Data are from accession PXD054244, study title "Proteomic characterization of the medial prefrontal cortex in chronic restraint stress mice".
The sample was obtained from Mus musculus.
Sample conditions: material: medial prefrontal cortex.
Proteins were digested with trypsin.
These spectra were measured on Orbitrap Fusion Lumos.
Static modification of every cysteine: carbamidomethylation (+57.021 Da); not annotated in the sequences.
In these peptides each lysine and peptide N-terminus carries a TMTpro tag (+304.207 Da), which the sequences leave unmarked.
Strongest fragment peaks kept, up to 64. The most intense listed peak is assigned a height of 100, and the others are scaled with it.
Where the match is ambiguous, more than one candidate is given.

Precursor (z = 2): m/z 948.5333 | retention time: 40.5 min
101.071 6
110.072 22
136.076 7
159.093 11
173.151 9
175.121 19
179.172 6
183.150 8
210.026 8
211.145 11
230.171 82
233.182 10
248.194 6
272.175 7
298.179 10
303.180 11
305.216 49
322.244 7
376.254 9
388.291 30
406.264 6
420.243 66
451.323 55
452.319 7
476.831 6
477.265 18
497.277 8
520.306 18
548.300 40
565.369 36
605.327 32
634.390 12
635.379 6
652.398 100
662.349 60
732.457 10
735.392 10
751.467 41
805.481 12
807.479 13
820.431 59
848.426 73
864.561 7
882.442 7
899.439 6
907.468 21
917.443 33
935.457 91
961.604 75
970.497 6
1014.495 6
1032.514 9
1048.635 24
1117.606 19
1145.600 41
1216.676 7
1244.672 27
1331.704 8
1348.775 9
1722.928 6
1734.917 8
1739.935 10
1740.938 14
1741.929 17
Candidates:
1. DGAGGWSPLVSNK | 0.99
Modifications: only the fixed ones
Calculated monoisotopic mass: 1895.0398 Da
Explained intensity: 74%
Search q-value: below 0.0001
From protein: Contactin-associated protein-like 4 (Cntnap4, Q99P47)
Protein positions: 67-79
Protein's organism: Mus musculus
Neutral mass: 1895.052 Da
Residues whose order the peaks leave open: none
Peak annotations:
| m/z | ion |
|---|---|
| 159.093 | immonium W |
| 183.150 | int(PL-CO) |
| 211.145 | int(PL) |
| 298.179 | int(SPL) |
| 305.216 | cleaved tag |
| 420.243 | b1 |
| 451.323 | y1 |
| 477.265 | b2 |
| 520.306 | a3 |
| 548.300 | b3 |
| 565.369 | y2 |
| 605.327 | b4 |
| 634.390 | y3-H2O |
| 635.379 | y3-NH3 |
| 652.398 | y3 |
| 662.349 | b5 |
| 751.467 | y4 |
| 820.431 | a6 |
| 848.426 | b6 |
| 864.561 | y5 |
| 907.468 | a7 |
| 917.443 | b7-H2O |
| 935.457 | b7 |
| 961.604 | y6 |
| 1014.495 | b8-H2O |
| 1032.514 | b8 |
| 1048.635 | y7 |
| 1117.606 | a9 |
| 1145.600 | b9 |
| 1216.676 | a10 |
| 1244.672 | b10 |
| 1331.704 | b11 |
| 1348.775 | y10 |